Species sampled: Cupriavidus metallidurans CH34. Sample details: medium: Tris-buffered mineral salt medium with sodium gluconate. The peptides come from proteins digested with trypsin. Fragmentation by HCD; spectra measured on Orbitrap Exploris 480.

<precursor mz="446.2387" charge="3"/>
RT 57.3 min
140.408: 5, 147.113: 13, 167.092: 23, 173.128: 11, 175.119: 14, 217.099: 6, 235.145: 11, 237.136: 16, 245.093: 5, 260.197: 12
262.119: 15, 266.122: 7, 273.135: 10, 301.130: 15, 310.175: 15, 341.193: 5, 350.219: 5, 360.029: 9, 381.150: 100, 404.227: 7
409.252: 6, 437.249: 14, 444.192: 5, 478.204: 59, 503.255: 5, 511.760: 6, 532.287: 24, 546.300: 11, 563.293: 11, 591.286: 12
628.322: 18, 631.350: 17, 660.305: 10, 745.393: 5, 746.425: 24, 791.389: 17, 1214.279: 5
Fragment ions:
147.11 → y1
167.09 → a1
237.14 → VH internal
266.12 → b2
273.14 → HY-CO internal
301.13 → HY internal
310.18 → y2
350.22 → LVH internal
381.15 → b3
437.25 → SLVH internal
478.20 → b4
546.30 → y4
563.29 → y10-NH3(2+)
591.29 → b5
660.31 → b6-H2O
746.43 → y6
791.39 → b7
ID: [Carbamidomethyl]-HADPLSLVHYK (55%); or H[Carbamidomethyl]ADPLSLVHYK (20%)
Precursor neutral mass: 1335.694 Da